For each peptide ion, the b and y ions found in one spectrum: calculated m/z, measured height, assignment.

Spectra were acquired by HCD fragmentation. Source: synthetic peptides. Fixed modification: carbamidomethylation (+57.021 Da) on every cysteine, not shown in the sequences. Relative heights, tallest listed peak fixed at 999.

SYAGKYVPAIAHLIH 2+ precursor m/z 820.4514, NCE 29
156.08 999 y1
251.10 158 b2
269.16 144 y2
322.14 101 b3
379.16 71 b4
382.24 66 y3
507.26 73 b5
519.30 136 y4
590.34 105 y5
629.83 259 b12^2+
659.89 29 y12^2+
670.32 188 b6
686.37 235 b13^2+
695.40 42 y13^2+
703.42 41 y6
742.92 129 b14^2+
769.39 209 b7
871.51 506 y8
937.48 58 b9
970.58 139 y9
1050.56 55 b10
1121.60 153 b11
1133.65 207 y10
1371.74 93 b13
1484.83 85 b14

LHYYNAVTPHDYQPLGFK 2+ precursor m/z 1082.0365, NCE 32
147.11 46 y1
251.15 999 b2
294.18 58 y2
351.20 190 y3
414.21 828 b3
464.29 52 y4
552.78 11 y9^2+
561.34 680 y5
577.28 100 b4
601.30 24 y10^2+
656.31 26 b11^2+
689.40 40 y6
691.32 115 b5
737.84 28 b12^2+
762.36 250 b6
801.87 52 b13^2+
850.40 15 b14^2+
852.46 185 y7
861.43 180 b7
875.43 25 y15^2+
935.45 25 b16^2+
956.97 85 y16^2+
962.47 139 b8
967.49 113 y8
1025.49 60 y17^2+
1059.53 10 b9
1104.55 118 y9
1196.58 24 b10
1201.60 630 y10
1302.65 297 y11
1311.61 42 b11
1401.72 125 y12
1472.75 94 y13
1474.68 30 b12
1586.80 114 y14
1602.73 96 b13
1749.86 115 y15
1912.92 55 y16

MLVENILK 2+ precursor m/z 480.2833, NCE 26
147.11 40 y1
245.13 358 b2
260.20 41 y2
344.20 30 b3
358.22 26 y6^2+
373.28 12 y3
414.76 26 y7^2+
473.24 5 b4
487.32 59 y4
587.29 5 b5
616.37 233 y5
700.37 12 b6
715.43 999 y6
813.45 1 b7
828.52 297 y7

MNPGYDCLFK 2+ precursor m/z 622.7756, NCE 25
147.11 25 y1
246.09 201 b2
294.18 18 y2
500.23 999 y8^2+
557.26 50 y9^2+
567.30 19 y4
682.32 35 y5
845.39 32 y6
902.41 78 y7
999.46 576 y8
1113.50 26 y9